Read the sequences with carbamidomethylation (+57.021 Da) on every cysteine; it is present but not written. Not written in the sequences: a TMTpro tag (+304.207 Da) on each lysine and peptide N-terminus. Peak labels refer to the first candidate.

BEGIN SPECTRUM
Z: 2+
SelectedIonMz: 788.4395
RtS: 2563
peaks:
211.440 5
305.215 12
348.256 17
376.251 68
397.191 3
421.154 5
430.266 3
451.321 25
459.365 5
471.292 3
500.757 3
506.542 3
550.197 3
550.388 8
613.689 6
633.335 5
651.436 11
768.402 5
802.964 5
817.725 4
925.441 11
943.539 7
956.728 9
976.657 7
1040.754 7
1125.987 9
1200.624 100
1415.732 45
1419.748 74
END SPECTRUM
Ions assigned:
1200.624,y7
376.251,b1
451.321,y1
348.256,a1
305.215,whole tag
925.441,b5
651.436,y3
550.388,y2
943.539,y5
421.154,internal PCY
633.335,b3
550.197,internal PCYE
Interpretation: APCYETVK, 98%
Elemental formula: C58[13C]14H116N12[15N]4O20S
Calculated mass: 1574.8624 Da
Error: +1.3 ppm
Share of listed intensity explained: 58%
Organism: Homo sapiens
Measured neutral mass: 1574.864 Da
Order taken from the database: P2-C3, Y4-E5

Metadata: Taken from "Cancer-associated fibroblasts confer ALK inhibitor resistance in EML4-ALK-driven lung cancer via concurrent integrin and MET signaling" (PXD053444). Sample species: Homo sapiens. Recorded for this sample: run type: fraction series; extract: whole proteome (no phospho-enrichment); tmt channels: vehicle (DMSO) or ALK inhibitor (AL1), monoculture or coculture with fibroblasts, 4 replicates each; fraction: 14. The proteins had been digested by trypsin. The mass spectrometer used for acquisition was Q Exactive.